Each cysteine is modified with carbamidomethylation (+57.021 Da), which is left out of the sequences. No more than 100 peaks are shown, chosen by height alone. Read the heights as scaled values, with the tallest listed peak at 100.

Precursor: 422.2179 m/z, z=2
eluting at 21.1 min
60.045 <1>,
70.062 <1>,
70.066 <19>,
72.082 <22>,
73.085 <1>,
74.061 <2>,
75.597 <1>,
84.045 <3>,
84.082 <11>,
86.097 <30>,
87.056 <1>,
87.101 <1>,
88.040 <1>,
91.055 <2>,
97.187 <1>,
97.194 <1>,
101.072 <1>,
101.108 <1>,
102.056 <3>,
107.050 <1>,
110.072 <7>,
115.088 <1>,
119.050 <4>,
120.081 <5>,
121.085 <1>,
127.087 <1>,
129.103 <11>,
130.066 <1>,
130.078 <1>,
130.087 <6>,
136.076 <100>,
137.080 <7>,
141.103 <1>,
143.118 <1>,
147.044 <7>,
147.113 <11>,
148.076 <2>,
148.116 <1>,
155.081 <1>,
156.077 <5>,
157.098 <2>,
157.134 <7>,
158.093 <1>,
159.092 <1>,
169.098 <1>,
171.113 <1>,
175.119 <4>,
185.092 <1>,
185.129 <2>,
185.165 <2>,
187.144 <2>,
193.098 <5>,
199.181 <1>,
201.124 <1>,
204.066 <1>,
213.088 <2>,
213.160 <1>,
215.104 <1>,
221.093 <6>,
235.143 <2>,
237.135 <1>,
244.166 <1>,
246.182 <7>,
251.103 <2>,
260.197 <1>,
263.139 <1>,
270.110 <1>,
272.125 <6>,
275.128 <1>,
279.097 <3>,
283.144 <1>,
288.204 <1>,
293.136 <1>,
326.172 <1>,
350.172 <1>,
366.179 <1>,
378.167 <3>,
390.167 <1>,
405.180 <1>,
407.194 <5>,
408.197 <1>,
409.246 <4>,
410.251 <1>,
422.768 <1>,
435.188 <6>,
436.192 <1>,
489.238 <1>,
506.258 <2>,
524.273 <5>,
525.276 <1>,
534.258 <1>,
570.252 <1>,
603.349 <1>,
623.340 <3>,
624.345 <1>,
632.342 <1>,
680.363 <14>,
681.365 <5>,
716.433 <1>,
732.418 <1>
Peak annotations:
147.113 → y1
246.182 → y2
409.246 → y3
524.273 → y4
623.340 → y5
680.363 → y6
221.093 → b2
435.188 → b4
129.103 → y1-H2O
130.087 → y1-NH3
506.258 → y4-H2O
193.098 → a2
407.194 → a4
157.098 → int(GV)
215.104 → int(VD)
235.143 → int(YV-CO)
251.103 → int(DY-CO)
263.139 → int(YV)
272.125 → int(GVD)
279.097 → int(DY)
378.167 → int(VDY)
72.082 → V immonium
84.082 → K-NH3 immonium
88.040 → D immonium
101.108 → K immonium
136.076 → Y immonium
73.085 → V immonium M+1
137.080 → Y immonium M+1
148.116 → y1 M+1
408.197 → a4 M+1
410.251 → y3 M+1
436.192 → b4 M+1
525.276 → y4 M+1
624.345 → y5 M+1
681.365 → y6 M+1
Best hit: YGVDYVK 99%
Modified residues: none; Explained intensity: 63%; Cleavages seen: 6 of 6; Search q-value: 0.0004; Precursor neutral mass: 842.421 Da

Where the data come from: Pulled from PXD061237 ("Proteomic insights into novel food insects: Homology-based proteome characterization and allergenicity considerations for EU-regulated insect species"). Six edible insect species were profiled by nanoflow LC-MS/MS to build homology-based protein databases and detect allergens. The design compares species rather than treatments. Conditions of this sample: material: dried whole insect powder. Peptides were produced with trypsin as the protease. Instrument | Q Exactive HF.